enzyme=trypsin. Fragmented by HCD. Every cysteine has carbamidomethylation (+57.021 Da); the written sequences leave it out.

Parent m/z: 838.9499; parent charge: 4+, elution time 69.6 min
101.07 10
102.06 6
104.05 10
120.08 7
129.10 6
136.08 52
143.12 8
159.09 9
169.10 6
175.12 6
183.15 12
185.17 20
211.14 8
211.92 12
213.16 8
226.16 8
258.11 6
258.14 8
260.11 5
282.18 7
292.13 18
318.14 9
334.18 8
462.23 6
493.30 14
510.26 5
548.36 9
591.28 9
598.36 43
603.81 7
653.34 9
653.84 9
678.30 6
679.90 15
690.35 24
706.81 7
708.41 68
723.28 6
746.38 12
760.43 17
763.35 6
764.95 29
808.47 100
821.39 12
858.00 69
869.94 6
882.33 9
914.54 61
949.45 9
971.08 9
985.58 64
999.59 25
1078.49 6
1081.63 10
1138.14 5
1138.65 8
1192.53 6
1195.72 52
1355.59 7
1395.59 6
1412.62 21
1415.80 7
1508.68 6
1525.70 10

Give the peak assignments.
y1 +R at 175.12, y4 +LIF at 548.36, y6 +PD at 760.43, y8 +PK at 985.58, y8 2+ at 493.30, y10 +PI at 1195.72, y10 2+ at 598.36, y11 2+ +Y at 679.90, y12 +G at 1415.80, y12 2+ at 708.41, y13 2+ +L at 764.95, y14 2+ +S at 808.47, y15 2+ +V at 858.00, y16 2+ +L at 914.54, y17 2+ +I at 971.08, y18 2+ +G at 999.59, y20 2+ +NY at 1138.14, b3 +GLY at 334.18, b4 +Q at 462.23, b5 +E at 591.28, b6 +V at 690.35, b7 +M at 821.39, b8 +Q at 949.45, b9 +E at 1078.49, b10 +N at 1192.53, b11 +Y at 1355.59, b12 +G at 1412.62, b13 +I at 1525.70, b12-NH3 at 1395.59, b13-NH3 at 1508.68, a2 at 143.12, PI-CO internal at 183.15, LV-CO internal at 185.17, PI internal at 211.14, LV internal at 213.16, PK internal at 226.16, QE internal at 258.11, SLG internal at 258.14, MQ internal at 260.11, YQ internal at 292.13, GYP internal at 318.14, imm Q at 101.07, imm E at 102.06, imm M at 104.05, imm F at 120.08, imm Y at 136.08, y20 2+ isotope at 1138.65

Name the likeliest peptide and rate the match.
GLYQEVMQENYGILVSLGYPIPKPDLIFR [high, 99%]

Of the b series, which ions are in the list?
b3, b4, b5, b6, b7, b8, b9, b10, b11, b12 and b13.

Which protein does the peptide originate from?
Zinc finger protein 316 (ZNF316, A6NFI3), residues 181 to 209.